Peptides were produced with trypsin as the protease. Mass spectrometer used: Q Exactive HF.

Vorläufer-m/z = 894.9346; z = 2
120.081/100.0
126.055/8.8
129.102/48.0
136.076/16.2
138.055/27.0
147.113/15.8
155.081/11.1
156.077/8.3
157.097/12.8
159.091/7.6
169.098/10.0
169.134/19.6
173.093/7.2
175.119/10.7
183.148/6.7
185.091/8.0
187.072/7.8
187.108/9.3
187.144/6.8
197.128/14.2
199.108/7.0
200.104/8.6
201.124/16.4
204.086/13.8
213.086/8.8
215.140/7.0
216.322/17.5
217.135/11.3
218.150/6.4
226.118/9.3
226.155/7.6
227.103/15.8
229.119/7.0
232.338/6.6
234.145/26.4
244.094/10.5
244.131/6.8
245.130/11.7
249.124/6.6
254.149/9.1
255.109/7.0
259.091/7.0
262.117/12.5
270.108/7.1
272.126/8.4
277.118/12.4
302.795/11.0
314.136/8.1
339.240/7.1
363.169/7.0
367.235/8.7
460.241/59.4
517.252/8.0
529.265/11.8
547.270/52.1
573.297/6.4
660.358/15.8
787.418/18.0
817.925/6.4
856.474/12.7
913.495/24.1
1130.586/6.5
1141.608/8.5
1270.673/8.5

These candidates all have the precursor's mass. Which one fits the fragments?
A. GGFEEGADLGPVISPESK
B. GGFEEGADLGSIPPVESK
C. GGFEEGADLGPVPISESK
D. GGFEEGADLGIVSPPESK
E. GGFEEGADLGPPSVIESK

Selected: A, GGFEEGADLGPVISPESK.

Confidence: almost certain, 99%
Peak assignments: 120.081 imm. F, 129.102 y1-H2O, 147.113 y1, 234.145 y2, 244.094 internal GAD, 254.149 internal GPV, 262.117 b3, 314.136 internal SPE, 367.235 internal LGPV, 460.241 y4, 529.265 y5-H2O, 547.270 y5, 660.358 y6, 856.474 y8, 913.495 y9, 1141.608 y11